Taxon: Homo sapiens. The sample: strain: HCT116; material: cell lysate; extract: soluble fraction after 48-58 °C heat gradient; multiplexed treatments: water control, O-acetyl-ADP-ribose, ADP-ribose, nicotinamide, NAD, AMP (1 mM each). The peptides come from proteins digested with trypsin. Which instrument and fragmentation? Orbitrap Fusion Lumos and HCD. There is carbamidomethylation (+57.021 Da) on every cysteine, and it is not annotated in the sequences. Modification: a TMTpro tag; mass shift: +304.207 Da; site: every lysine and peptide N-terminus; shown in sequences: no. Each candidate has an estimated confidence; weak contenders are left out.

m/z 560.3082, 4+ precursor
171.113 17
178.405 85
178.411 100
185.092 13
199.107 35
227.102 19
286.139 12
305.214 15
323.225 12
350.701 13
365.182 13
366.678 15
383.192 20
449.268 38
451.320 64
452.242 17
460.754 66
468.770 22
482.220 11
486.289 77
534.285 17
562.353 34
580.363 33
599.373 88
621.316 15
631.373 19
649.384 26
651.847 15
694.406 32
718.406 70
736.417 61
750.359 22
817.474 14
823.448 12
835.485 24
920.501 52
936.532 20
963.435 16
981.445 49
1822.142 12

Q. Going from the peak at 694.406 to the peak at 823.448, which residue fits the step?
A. Subtraction gives 129.042, which matches the residue mass of glutamate (E) (129.043).

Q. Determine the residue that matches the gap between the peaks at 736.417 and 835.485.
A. The residue matching the gap of 99.068 is valine (V), residue mass 99.068.

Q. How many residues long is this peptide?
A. Length: 16 residues.

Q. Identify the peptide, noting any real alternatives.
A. GSLSSVTPSPTPENEK
P(correct): 99%

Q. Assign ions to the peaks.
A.
int. TP-CO: 171.113
int. PS: 185.092
int. TP: 199.107
int. PE: 227.102
int. TPS: 286.139
tag ion: 305.214
int. TPSP: 383.192
b2: 449.268
y1: 451.320
y5-NH3 2+: 452.242
y5 2+: 460.754
b3: 562.353
y2: 580.363
b4-H2O: 631.373
b4: 649.384
y9 2+: 651.847
y3: 694.406
b5-H2O: 718.406
b5: 736.417
b6-H2O: 817.474
y4: 823.448
b6: 835.485
y5: 920.501
b7: 936.532

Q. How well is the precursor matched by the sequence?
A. The error is 0.0 ppm, given a calculated m/z of 560.3082.

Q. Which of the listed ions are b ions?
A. b2, b3, b4, b5, b6 and b7.